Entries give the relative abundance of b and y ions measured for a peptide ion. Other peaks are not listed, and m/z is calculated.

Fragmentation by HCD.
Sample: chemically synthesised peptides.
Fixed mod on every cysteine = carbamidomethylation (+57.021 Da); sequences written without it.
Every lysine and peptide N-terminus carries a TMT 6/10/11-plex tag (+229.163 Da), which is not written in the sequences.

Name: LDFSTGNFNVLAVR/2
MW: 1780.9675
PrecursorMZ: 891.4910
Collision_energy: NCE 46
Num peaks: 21
175.119 66 y1
274.187 9 y2
343.254 28 b1
345.224 10 y3
458.281 100 b2
557.377 7 y5
605.350 25 b3
671.420 4 y6
692.382 27 b4
793.429 11 b5
818.488 4 y7
850.451 22 b6
932.531 2 y8
964.494 44 b7
989.553 5 y9
1090.600 3 y10
1111.562 7 b8
1177.632 3 y11
1225.605 8 b9
1324.701 9 y12
1439.728 2 y13

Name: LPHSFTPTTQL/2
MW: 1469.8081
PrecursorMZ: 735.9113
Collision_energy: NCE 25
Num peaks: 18
260.160 20 y2
343.254 21 b1
361.208 15 y3
406.237 5 b5++
456.761 24 b6++
505.287 4 b7++
555.811 20 b8++
559.309 84 y5
577.366 19 b3
606.335 26 b9++
660.356 19 y6
664.398 11 b4
670.364 71 b10++
811.466 29 b5
912.514 100 b6
1110.615 11 b8
1128.568 5 y10
1211.662 12 b9

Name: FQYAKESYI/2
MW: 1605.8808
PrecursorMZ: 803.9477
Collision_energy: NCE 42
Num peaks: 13
295.165 3 y2
377.239 86 b1
505.297 100 b2
548.831 17 b5++
613.353 21 b6++
656.869 15 b7++
668.361 62 b3
738.400 7 b8++
739.398 42 b4
868.498 21 y5
939.535 31 y6
1102.598 11 y7
1230.657 8 y8

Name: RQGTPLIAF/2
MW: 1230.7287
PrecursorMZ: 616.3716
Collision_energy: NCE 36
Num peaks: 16
166.086 22 y1
237.123 15 y2
336.703 6 b4++
385.230 13 b5++
386.271 3 b1
441.772 100 b6++
498.314 58 b7++
514.330 1 b2
533.832 25 b8++
560.344 2 y5
571.351 2 b3
672.399 7 b4
769.452 3 b5
882.536 44 b6
995.620 8 b7
1066.657 2 b8

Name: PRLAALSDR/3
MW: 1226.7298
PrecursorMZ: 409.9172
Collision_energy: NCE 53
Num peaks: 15
175.119 100 y1
242.166 27 b2++
290.146 6 y2
298.708 5 b3++
334.226 11 b4++
369.745 3 b5++
377.178 14 y3
483.324 4 b2
490.262 7 y4
561.299 6 y5
596.408 1 b3
632.336 5 y6
667.445 5 b4
738.482 2 b5
745.420 3 y7

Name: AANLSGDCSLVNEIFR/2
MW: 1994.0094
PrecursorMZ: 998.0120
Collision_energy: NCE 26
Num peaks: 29
175.119 31 y1
301.207 37 b1
322.187 10 y2
372.244 35 b2
435.271 24 y3
486.287 39 b3
564.314 6 y4
599.371 47 b4
678.357 17 y5
686.403 30 b5
743.425 7 b6
777.425 10 y6
858.452 100 b7
890.509 4 y7
1018.482 8 b8
1105.515 6 b9
1137.572 74 y9
1218.599 14 b10
1252.599 6 y10
1309.620 17 y11
1317.667 20 b11
1396.653 32 y12
1431.710 6 b12
1509.737 11 y13
1560.753 12 b13
1623.780 10 y14
1673.837 5 b14
1694.817 11 y15
1820.905 6 b15

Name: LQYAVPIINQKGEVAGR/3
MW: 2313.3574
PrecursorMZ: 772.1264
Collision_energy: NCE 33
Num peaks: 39
175.119 27 y1
232.140 6 y2
303.178 9 y3
343.254 57 b1
402.246 19 y4
471.313 59 b2
473.288 3 y7++
531.289 4 y5
537.317 7 y8++
588.310 18 y6
594.338 15 y9++
634.376 50 b3
650.880 11 y10++
705.413 95 b4
707.422 4 y11++
755.949 74 y12++
804.482 100 b5
805.483 43 y13++
841.002 10 y14++
864.035 4 b11++
892.545 3 b12++
901.534 4 b6
922.533 14 y15++
945.568 10 y7
957.067 12 b13++
986.562 15 y16++
1006.601 4 b14++
1014.619 16 b7
1042.119 3 b15++
1070.630 14 b16++
1073.626 6 y8
1187.669 26 y9
1241.745 3 b9
1300.753 15 y10
1413.838 5 y11
1510.890 65 y12
1609.959 7 y13
1680.996 5 y14
1844.059 3 y15